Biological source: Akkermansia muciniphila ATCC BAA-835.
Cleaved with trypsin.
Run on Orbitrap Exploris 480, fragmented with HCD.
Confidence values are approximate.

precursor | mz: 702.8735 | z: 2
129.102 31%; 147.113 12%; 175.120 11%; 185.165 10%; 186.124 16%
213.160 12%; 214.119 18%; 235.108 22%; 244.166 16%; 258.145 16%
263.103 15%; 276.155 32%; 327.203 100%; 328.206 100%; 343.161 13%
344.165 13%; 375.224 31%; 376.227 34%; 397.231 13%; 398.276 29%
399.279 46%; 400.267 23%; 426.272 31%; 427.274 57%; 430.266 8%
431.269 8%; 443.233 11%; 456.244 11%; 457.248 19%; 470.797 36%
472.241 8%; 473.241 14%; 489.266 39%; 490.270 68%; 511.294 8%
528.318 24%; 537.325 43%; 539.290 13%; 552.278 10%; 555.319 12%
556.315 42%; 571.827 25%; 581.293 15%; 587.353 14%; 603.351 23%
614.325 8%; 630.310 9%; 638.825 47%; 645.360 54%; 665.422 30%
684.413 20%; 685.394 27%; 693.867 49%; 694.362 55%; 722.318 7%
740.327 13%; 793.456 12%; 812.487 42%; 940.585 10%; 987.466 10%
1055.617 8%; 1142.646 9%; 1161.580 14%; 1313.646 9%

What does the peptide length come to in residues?
11 residues long.

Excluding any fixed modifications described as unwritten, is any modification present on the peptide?
None.

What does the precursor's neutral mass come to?
1403.732 Da, where the mass equals 2 times (m/z − 1.00728).

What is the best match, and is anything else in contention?
DFSDKFKHRPK, 99%

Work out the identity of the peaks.
- 694.36: precursor-NH3 2+
- 645.36: y10 2+
- 693.87: precursor-H2O 2+
- 537.33: y4
- 812.49: y6
- 470.80: y7 2+
- 129.10: y1-H2O
- 665.42: y5
- 571.83: y9 2+
- 400.27: y3
- 235.11: a2
- 244.17: y2
- 581.29: b9 2+
- 263.10: b2
- 1161.58: b9
- 740.33: b6
- 147.11: y1
- 987.47: b8-H2O
- 940.59: y7
- 1142.65: y9
- 1055.62: y8
- 722.32: b6-H2O

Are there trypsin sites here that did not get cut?
2, after K5 and K7.

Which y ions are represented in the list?
y1, y2, y3, y4, y5, y6, y7, y8, y9 and y10.